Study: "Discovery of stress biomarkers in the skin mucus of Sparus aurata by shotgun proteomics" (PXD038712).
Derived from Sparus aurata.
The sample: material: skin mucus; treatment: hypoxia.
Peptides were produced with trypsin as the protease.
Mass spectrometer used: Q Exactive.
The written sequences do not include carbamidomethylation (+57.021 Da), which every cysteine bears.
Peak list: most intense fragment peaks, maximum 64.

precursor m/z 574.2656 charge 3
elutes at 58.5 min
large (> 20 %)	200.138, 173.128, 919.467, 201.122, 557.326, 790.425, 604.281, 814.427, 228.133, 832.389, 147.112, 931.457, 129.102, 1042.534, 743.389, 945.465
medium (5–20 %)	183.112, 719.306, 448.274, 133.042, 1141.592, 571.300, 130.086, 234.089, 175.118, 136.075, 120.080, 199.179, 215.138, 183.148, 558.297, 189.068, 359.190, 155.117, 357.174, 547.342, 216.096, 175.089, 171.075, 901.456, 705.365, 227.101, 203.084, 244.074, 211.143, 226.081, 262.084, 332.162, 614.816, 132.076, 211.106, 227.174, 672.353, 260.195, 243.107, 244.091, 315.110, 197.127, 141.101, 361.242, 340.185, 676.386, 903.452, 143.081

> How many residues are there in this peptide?
14 residues.

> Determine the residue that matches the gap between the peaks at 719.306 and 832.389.
The gap is 113.083, which matches leucine or isoleucine (L/I), residue mass 113.084.

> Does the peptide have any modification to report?
No modification to report.

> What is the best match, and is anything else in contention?
CTACSPIVLDHYER
ID confidence: secure, 99%

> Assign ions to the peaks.
604.28: y4+
832.39: y6+
931.46: y7+
719.31: y5+
133.04: a1+
1141.59: y9+
571.30: y9++
234.09: a2+
175.12: y1+
136.08: imm. Y
244.07: b2-H2O+
262.08: b2+
614.82: y10++
315.11: b3-H2O+

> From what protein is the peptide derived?
Ubiquitin-like modifier-activating enzyme ATG7 (ATG7, A0A671W3V5), residues 663 to 676.

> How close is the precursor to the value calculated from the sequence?
Theoretical m/z = 574.2642, thus error = +2.4 ppm.

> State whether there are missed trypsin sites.
There are none.

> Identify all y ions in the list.
y1, y4, y5, y6, y7, y9 and y10.